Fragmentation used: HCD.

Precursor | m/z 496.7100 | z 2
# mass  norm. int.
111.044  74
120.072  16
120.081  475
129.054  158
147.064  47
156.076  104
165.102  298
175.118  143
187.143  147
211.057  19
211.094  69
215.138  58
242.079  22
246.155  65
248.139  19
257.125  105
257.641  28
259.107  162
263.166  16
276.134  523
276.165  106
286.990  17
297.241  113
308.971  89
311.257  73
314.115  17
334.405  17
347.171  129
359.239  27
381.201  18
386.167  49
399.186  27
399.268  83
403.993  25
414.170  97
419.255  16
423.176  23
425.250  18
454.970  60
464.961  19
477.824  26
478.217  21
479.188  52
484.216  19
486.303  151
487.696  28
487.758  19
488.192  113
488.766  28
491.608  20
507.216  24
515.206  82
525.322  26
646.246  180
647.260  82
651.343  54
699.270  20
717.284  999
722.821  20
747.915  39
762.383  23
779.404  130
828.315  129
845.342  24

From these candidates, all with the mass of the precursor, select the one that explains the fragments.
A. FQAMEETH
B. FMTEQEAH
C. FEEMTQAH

It is A, FQAMEETH. The b and y ions that match come to 10 for A, 4 for B and 3 for C.

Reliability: secure
Labelled peaks: 156.076 y1; 257.125 y2; 386.167 y3; 515.206 y4; 646.246 y5; 717.284 y6; 845.342 y7; 423.176 y7++; 276.134 b2; 347.171 b3; 699.270 y6-H2O; 828.315 y7-NH3; 414.170 y7-H2O++; 259.107 b2-NH3; 248.139 a2; 488.192 precursor-NH3++; 120.081 immonium F